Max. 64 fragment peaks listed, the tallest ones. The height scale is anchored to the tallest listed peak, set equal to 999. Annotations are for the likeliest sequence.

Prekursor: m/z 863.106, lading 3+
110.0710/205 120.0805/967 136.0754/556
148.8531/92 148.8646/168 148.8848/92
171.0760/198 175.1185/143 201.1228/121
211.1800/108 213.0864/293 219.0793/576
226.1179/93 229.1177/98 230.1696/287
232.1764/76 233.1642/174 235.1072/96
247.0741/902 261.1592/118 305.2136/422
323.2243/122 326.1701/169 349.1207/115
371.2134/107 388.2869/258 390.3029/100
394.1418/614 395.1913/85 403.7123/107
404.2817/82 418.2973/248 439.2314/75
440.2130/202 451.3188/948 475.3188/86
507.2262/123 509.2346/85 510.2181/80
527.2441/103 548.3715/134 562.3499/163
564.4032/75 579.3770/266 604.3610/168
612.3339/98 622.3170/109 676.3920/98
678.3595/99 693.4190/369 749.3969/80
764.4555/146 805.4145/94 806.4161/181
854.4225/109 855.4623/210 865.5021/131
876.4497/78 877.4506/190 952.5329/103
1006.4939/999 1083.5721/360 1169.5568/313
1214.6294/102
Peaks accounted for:
120.08,imm. F
451.32,y1
247.07,b2
394.14,b3
219.08,a2
305.21,cleaved tag
693.42,y3
579.38,y2
440.21,PDLN internal
326.17,PDL internal
562.35,y2-NH3
764.46,y4
865.50,y5
507.23,b4
952.53,y6
527.24,PDLNS internal
1214.63,y8
676.39,y3-NH3
Possible identities:
#1 DMFLQPDLNSLVDFSTANQK[TMTpro] (high, 99%)
Modifications: a TMTpro tag on K20
Calculated monoisotopic mass: 2586.2960 Da
Share of listed intensity explained: 45%
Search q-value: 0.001
Organism: Mus musculus

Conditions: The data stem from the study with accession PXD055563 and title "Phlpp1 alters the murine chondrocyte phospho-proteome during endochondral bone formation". Origin (species): Mus musculus. Recorded for this sample: material: chondrocytes; extract: total protein (unenriched); fraction: 03. The protease here was trypsin. Acquired on Orbitrap Fusion Lumos.